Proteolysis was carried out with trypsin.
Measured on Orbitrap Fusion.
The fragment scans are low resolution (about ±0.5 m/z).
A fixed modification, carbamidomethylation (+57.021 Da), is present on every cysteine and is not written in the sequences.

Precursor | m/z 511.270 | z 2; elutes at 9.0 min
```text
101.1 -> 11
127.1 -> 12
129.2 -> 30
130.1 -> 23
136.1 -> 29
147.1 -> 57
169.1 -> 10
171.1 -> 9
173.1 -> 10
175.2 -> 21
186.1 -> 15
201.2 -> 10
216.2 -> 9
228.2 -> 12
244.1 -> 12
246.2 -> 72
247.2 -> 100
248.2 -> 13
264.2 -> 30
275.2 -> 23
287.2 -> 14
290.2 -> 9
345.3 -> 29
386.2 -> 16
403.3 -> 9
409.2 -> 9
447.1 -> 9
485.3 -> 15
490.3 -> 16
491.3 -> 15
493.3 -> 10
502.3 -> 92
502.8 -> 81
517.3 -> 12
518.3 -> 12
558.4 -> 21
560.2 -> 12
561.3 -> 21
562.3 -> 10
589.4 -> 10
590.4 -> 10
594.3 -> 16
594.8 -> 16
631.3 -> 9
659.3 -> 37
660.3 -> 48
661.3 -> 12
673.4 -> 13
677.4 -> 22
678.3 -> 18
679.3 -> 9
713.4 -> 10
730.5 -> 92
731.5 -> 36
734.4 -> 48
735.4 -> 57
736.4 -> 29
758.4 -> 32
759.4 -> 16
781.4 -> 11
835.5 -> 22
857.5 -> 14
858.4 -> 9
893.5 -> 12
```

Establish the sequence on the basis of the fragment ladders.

A precursor at m/z 511.270 with charge 2+ means a neutral mass of 1020.525 Da.

y-ion series, C-terminus onward, starting at 19.018 (water plus a proton):
y1 147.1: +128.1 = K/Q
y2 246.2: +99.1 = V
y3 345.3: +99.1 = V
y5 558.4: +213.1 = possibly G + R, or N + V
y6 673.4: +115.0 = D
y7 730.5: +57.1 = G
y8 893.5: +163.0 = Y
Remaining mass between the last y ion and MH+: 128.0 = K/Q

Together the steps give (K/Q)YGD(213.1 Da)VV(K/Q), with each open stretch written as its mass.

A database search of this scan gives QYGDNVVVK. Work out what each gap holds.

NV accounts for the 213.1 gap (calc. 213.111).
Total: 1020.524 Da calculated, 1020.525 Da from the precursor.

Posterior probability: 99%
Identified fragments:
101.1,a(1)
129.2,y(1)-H2O
136.1,Y immonium
147.1,y(1)
228.2,y(2)-H2O
246.2,y(2)
264.2,a(2)
275.2,b(2)-NH3
345.3,y(3)
502.3,parent-H2O++
558.4,y(5)
560.2,b(5)-H2O
561.3,b(5)-NH3
659.3,b(6)-H2O
660.3,b(6)-NH3
661.3,b(6)-NH3 iso1
673.4,y(6)
677.4,b(6)
713.4,y(7)-NH3
730.5,y(7)
731.5,y(7) iso1
758.4,b(7)-H2O
857.5,b(8)-H2O
893.5,y(8)